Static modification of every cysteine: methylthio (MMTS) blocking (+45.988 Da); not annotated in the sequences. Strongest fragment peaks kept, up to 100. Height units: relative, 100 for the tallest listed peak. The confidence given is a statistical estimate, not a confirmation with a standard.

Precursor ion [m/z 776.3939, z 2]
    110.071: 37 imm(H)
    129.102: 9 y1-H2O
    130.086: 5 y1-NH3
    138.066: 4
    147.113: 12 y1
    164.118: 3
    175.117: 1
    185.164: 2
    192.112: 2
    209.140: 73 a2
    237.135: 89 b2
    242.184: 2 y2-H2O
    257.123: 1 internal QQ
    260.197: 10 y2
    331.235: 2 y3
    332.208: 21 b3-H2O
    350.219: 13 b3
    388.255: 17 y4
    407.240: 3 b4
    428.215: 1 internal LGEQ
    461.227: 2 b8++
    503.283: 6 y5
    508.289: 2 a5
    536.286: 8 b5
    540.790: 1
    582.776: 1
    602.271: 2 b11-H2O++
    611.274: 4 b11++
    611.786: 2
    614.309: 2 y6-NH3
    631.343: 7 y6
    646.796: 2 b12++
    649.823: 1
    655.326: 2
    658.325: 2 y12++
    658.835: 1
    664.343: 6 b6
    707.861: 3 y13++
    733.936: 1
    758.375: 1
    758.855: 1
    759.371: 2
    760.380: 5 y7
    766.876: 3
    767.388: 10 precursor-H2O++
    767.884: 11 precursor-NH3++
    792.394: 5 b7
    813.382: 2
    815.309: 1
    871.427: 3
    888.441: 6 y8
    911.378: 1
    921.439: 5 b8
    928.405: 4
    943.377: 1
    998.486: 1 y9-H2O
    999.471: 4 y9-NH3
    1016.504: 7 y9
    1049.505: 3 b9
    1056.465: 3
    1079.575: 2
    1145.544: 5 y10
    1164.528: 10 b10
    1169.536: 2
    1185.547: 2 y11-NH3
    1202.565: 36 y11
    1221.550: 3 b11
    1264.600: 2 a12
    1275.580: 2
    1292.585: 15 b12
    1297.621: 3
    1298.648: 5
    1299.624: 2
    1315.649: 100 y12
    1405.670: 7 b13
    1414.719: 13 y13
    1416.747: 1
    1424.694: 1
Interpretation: HVLGEQQEQDGALK [99%]
Precursor mass error: +2.8 ppm
Intensity explained: 91%
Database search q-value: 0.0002
From protein: Alpha hemoglobin stabilizing protein (Ahsp, F7F635)
Position in protein: 211-224
Precursor neutral mass: 1550.773 Da
Order not fixed by the main ion series: none

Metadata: This sample is of Rattus norvegicus origin. Sample conditions: strain: BXH6 recombinant inbred; material: liver; genotype: wild type. Peptides were generated by digestion with trypsin. Instrument and fragmentation method: Orbitrap Exploris 480, HCD.